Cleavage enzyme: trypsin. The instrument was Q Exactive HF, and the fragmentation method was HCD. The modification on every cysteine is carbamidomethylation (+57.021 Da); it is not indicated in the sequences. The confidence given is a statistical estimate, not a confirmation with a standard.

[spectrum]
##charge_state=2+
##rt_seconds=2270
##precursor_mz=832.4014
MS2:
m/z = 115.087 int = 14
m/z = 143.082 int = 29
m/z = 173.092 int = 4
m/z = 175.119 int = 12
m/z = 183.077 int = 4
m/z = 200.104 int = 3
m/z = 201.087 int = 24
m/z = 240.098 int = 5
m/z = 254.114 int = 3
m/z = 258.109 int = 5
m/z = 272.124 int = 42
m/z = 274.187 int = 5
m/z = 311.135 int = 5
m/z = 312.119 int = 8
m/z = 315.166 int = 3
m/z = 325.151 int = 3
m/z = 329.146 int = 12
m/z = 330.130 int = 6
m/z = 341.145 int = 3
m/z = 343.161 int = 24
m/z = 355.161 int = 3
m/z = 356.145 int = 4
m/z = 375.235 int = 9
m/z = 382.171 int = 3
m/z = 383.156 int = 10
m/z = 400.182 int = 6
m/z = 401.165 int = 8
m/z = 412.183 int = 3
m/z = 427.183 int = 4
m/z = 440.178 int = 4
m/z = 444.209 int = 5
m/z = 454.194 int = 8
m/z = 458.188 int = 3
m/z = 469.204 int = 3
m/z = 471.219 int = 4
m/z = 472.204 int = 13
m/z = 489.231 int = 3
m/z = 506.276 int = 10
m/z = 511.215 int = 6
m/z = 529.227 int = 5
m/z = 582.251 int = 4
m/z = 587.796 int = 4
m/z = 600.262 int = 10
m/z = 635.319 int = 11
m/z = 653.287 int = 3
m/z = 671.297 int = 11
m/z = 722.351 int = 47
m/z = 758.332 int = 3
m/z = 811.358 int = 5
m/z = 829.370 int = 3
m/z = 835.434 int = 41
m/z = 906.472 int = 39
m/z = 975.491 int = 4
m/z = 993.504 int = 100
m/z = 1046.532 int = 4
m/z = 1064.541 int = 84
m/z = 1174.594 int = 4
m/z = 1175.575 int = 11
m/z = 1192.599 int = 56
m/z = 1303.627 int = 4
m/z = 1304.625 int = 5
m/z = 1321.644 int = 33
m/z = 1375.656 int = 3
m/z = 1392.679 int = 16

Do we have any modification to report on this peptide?
Negative.

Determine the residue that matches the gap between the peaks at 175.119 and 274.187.
The gap is 99.068, which matches valine (V), residue mass 99.068.

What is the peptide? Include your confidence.
AAEAEQASALSEMTVR (0.99)

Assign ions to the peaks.
115.087 a2, 143.082 b2, 173.092 internal AE-28, 175.119 y1, 183.077 internal AE-18, 200.104 internal QA, 201.087 internal AE, 240.098 internal EQ-18, 254.114 b3-18, 258.109 internal EQ, 272.124 b3, 274.187 y2, 311.135 internal AEQ-18, 312.119 internal EAE-18, 315.166 a4, 325.151 b4-18, 329.146 internal AEQ, 330.130 internal EAE, 343.161 b4, 375.235 y3, 400.182 internal AEQA, 401.165 internal AEAE, 444.209 a5, 454.194 b5-18, 458.188 internal EAEQ, 472.204 b5, 506.276 y4, 582.251 b6-18, 587.796 y11-18^2+, 600.262 b6, 635.319 y5, 653.287 b7-18, 671.297 b7, 722.351 y6, 758.332 b8, 811.358 b9-18, 829.370 b9, 835.434 y7, 906.472 y8, 975.491 y9-18, 993.504 y9, 1046.532 y10-18, 1064.541 y10, 1174.594 y11-18, 1175.575 y11-17, 1192.599 y11, 1303.627 y12-18, 1304.625 y12-17, 1321.644 y12, 1375.656 y13-17, 1392.679 y13

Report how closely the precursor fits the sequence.
theoretical_mz=832.4014; error=0.0 ppm.

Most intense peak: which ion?
m/z 993.504 is due to y9, that is, the last 9 residues (SALSEMTVR), charge 1+.